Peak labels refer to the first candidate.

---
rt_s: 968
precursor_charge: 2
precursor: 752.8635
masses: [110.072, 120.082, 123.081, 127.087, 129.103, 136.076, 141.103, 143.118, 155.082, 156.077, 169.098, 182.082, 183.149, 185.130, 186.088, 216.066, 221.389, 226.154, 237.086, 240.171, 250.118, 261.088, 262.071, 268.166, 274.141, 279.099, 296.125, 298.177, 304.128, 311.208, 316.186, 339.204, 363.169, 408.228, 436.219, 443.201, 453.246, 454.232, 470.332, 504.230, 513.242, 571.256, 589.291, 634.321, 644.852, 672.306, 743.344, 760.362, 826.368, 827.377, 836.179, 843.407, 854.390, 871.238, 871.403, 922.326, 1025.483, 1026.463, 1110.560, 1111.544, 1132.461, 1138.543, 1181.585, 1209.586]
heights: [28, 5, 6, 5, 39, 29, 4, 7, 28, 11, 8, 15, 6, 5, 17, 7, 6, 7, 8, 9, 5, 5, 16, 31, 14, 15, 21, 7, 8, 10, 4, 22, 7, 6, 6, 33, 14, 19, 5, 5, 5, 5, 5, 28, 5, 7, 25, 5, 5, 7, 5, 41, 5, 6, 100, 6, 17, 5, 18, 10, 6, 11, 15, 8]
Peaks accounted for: [(871.40, "b(8)"), (843.41, "a(8)"), (443.20, "b(4)"), (268.17, "PGL internal"), (136.08, "immonium Y"), (634.32, "y(6)"), (743.34, "b(7)"), (339.20, "PGLA internal"), (296.13, "y(2)"), (1025.48, "b(10)"), (182.08, "y(1)"), (279.10, "y(2)-NH3"), (453.25, "PGLAN internal"), (672.31, "b(6)"), (363.17, "b(7)-H2O++"), (513.24, "b(10)++"), (571.26, "b(5)")]
Assignment: RGNDQTAQPGLANY
Assignment confidence: confident
Alternatives: -
Mods: none
Formula: C62H97N21O23
Calculated mass: 1503.7066 Da
Explained intensity: 49%
Backbone bonds with an ion: 8 of 13
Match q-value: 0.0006
Source protein: Uncharacterized protein (NITMOv2_1149, A0A0K2G9G4)
Protein's organism: Nitrospira moscoviensis

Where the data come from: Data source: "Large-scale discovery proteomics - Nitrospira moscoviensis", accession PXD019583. Sample source (organism): Nitrospira moscoviensis. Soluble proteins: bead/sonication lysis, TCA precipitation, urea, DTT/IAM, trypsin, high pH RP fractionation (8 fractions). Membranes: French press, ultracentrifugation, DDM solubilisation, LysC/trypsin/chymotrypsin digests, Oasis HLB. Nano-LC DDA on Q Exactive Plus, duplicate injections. Experimental condition: strain: M-1; genome: NZ_CP011801.1; material: cells; medium: NOB mineral salts medium with nitrite; setting: membrane bioreactor, steady state; extract: membrane protein fraction (DDM solubilised). Digestion enzyme: chymotrypsin.